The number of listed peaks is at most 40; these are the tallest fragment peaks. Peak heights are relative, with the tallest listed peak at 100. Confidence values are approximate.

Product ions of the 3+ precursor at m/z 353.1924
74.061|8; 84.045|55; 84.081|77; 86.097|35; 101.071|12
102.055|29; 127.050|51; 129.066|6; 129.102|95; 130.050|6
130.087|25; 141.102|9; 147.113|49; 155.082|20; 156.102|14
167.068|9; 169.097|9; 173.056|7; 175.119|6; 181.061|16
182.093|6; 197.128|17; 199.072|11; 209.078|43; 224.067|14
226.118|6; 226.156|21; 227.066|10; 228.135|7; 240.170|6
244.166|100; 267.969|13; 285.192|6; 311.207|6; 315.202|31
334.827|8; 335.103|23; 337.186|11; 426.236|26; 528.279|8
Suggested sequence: [Carbamyl]-KLNESQAPK - possible, 55% or K[Carbamyl]LNESQAPK - unlikely, 35% or another sequence or form - unlikely, 10%
Too few site-determining ions to place the modification firmly.
Neutral mass: 1056.555 Da
Explained peaks, taking the likeliest candidate: 74.061 -> y1++; 84.045 -> Imm-E-H2O; 84.081 -> Imm-K-NH3; 86.097 -> Imm-L/I; 101.071 -> Imm-Q; 102.055 -> Imm-E; 129.102 -> y1-H2O; 130.087 -> y1-NH3; 147.113 -> y1; 226.156 -> y2-H2O; 244.166 -> y2; 285.192 -> b2; 315.202 -> y3; 426.236 -> y4-NH3; 528.279 -> b4

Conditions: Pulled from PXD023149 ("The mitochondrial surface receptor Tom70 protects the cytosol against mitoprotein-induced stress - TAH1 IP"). In terms of species, the sample is from Saccharomyces cerevisiae. The sample: material: cell lysate; extract: GFP-Trap immunoprecipitate. Proteolysis: trypsin. Mass spectrometer: Q Exactive HF. Fragment peaks have been charge-reduced to 1+ wherever their charge could be determined.